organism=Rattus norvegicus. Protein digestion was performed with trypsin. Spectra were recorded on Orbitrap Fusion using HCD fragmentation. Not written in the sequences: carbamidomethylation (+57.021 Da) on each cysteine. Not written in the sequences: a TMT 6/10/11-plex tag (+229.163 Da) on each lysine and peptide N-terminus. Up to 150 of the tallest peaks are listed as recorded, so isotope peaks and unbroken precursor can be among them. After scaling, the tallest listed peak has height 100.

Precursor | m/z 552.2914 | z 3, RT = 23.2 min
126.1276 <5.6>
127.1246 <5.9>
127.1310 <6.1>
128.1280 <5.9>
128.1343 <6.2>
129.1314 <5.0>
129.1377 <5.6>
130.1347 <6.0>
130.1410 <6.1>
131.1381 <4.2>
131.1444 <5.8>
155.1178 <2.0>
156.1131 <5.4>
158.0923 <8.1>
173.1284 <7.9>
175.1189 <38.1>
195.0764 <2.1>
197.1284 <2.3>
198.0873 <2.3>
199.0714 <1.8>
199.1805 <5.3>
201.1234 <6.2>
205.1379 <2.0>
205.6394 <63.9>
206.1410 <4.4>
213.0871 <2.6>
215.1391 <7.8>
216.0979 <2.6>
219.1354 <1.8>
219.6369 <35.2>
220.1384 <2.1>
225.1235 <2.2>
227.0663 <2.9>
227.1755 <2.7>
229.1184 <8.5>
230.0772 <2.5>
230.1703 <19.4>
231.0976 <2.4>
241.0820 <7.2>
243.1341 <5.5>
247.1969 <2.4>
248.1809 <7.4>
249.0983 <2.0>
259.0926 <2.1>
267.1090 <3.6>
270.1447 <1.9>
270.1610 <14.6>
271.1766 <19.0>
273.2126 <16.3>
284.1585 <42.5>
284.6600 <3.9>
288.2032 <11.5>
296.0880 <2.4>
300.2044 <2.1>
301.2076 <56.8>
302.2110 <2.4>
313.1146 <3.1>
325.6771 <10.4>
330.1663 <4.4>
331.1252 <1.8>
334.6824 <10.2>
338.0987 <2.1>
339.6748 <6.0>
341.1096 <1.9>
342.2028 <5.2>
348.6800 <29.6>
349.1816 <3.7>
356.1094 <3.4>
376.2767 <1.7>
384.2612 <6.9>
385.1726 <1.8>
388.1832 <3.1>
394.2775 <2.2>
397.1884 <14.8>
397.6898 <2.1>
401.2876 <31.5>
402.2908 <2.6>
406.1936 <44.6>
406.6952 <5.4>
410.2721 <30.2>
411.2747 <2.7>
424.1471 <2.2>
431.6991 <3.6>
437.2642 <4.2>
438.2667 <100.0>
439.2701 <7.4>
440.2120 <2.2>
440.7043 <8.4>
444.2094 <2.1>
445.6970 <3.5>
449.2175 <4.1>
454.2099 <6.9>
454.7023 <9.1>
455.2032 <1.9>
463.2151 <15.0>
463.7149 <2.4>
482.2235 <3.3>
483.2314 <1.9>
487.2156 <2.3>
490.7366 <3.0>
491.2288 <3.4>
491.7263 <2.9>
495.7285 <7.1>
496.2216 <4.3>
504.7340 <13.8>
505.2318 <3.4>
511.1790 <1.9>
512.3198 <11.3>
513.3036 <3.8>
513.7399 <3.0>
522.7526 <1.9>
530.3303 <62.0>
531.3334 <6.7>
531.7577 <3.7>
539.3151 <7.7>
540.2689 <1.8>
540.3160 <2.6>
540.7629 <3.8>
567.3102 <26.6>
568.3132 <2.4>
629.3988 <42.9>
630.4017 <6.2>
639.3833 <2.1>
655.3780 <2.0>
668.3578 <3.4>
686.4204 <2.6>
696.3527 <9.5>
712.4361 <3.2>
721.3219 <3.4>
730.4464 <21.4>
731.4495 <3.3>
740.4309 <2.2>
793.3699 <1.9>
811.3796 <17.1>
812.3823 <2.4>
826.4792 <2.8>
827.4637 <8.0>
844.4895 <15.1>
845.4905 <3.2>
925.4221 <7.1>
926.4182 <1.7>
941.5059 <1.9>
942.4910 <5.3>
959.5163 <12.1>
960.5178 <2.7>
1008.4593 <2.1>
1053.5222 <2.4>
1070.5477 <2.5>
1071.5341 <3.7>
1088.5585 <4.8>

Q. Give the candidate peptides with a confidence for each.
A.
  AHEEDNTVELLR | 99%

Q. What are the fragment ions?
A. reporter at 126.1276, reporter at 127.1246, reporter at 127.1310, reporter at 128.1280, reporter at 128.1343, reporter at 129.1314, reporter at 129.1377, reporter at 130.1347, reporter at 130.1410, reporter at 131.1381, reporter at 131.1444, y1-NH3 at 158.0923, internal TV-CO at 173.1284, y1 at 175.1189, internal NT-H2O at 198.0873, internal LL-CO at 199.1805, internal TV at 201.1234, internal EL-CO at 215.1391, internal NT at 216.0979, b2++ at 219.6369, b2++ 13C at 220.1384, internal EL-H2O at 225.1235, internal LL at 227.1755, internal VE at 229.1184, internal DN at 230.0772, cleaved tag at 230.1703, internal EE-CO at 231.0976, internal EE-H2O at 241.0820, internal EL at 243.1341, internal HE-H2O at 249.0983, internal EE at 259.0926, internal HE at 267.1090, y2-NH3 at 271.1766, a1 at 273.2126, b3++ at 284.1585, b3++ 13C at 284.6600, y2 at 288.2032, b1 at 301.2076, b1 13C at 302.2110, internal DNT-H2O at 313.1146, internal TVE at 330.1663, internal DNT at 331.1252, b4-H2O++ at 339.6748, internal VEL at 342.2028, b4++ at 348.6800, b4++ 13C at 349.1816, y3-NH3 at 384.2612, b5-H2O++ at 397.1884, b5-H2O++ 13C at 397.6898, y3 at 401.2876, y3 13C at 402.2908, b5++ at 406.1936, b5++ 13C at 406.6952, a2 at 410.2721, a2 13C at 411.2747, b2 at 438.2667, b2 13C at 439.2701, internal NTVE at 444.2094, b6-H2O++ at 454.2099, b6-NH3++ at 454.7023, b6-NH3++ 13C at 455.2032, b6++ at 463.2151, b6++ 13C at 463.7149, b7-H2O++ at 504.7340, b7-H2O++ 13C at 505.2318, internal HEED at 511.1790, y4-H2O at 512.3198, y4-NH3 at 513.3036, b7++ at 513.7399, y4 at 530.3303, y4 13C at 531.3334, a3 at 539.3151, a3 13C at 540.3160, b3 at 567.3102, b3 13C at 568.3132, y5 at 629.3988, y5 13C at 630.4017, a4 at 668.3578, b4 at 696.3527, y6-H2O at 712.4361, y6 at 730.4464, y6 13C at 731.4495, b5-H2O at 793.3699, b5 at 811.3796, b5 13C at 812.3823, y7-H2O at 826.4792, y7-NH3 at 827.4637, y7 at 844.4895, y7 13C at 845.4905, b6 at 925.4221, b6 13C at 926.4182, y8-H2O at 941.5059, y8-NH3 at 942.4910, y8 at 959.5163, y8 13C at 960.5178, b7-H2O at 1008.4593, y9-H2O at 1070.5477, y9-NH3 at 1071.5341, y9 at 1088.5585

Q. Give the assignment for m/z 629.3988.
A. The annotation at m/z 629.3988 is y5, which stands for the last 5 residues (VELLR), charge 1+.